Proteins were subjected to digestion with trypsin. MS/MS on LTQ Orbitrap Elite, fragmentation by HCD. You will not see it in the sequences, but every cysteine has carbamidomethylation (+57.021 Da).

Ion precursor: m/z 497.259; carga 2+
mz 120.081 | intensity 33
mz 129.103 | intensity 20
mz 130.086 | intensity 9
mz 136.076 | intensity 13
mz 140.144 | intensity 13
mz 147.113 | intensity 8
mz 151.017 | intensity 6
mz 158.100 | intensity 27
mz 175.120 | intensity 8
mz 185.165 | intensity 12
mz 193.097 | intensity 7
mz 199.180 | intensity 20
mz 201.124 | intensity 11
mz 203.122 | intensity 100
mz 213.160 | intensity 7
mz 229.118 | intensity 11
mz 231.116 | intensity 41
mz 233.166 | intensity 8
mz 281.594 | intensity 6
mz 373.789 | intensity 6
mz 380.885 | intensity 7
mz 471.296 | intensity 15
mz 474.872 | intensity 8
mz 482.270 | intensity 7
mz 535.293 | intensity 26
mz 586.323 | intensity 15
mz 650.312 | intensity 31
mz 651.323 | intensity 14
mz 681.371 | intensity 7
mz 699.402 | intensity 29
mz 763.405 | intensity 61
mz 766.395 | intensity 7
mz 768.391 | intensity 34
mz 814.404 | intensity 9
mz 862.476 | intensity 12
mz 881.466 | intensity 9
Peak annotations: y1 at 147.113, y5 at 535.293, y6 at 650.312, y7 at 763.405, y8 at 862.476, b2 at 231.116, y1-18 at 129.103, y1-17 at 130.086, y2-17 at 201.124, y5-64 at 471.296, y6-64 at 586.323, y7-64 at 699.402, a2 at 203.122, internal VI-28 at 185.165, internal VI at 213.160, internal ID at 229.118
Candidate sequences:
1. MVIDLGM[Oxidation]AK - confident, 99%
PTMs: oxidation on M7
Formula: C42H76N10O13S2
Calculated mass: 992.5035 Da
Cleavages seen: 5 of 8
Precursor neutral mass: 992.503 Da